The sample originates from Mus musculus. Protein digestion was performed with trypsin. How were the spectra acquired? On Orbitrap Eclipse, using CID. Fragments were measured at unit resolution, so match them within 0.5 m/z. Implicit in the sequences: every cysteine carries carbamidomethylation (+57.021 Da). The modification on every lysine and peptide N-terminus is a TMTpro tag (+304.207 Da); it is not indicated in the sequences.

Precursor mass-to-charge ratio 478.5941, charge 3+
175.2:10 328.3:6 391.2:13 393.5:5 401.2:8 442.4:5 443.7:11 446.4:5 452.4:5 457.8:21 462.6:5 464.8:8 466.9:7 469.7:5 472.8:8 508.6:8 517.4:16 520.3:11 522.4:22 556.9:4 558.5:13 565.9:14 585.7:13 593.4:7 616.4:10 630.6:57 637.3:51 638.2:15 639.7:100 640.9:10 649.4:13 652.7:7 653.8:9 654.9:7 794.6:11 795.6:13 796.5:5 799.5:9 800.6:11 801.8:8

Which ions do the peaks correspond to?
630.6: b9++; 522.4: b7++; 457.8: b6++; 565.9: b8++; 558.5: b3-NH3; 649.4: y5; 391.2: y3; 520.3: y4; 175.2: y1; 472.8: precursor-H2O+++; 393.5: b5++; 556.9: b8-H2O++

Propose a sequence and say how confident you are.
RGGPLEESER - high, 98%

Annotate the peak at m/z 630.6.
The signal at m/z 630.6 corresponds to b9++, namely the first 9 residues (RGGPLEESE), charge 2+.

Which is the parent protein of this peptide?
Coiled-coil domain-containing protein 9 (Ccdc9, Q8VC31), residues 199 to 208.

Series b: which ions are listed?
b5, b6, b7, b8 and b9.

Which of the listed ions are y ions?
y1, y3, y4 and y5.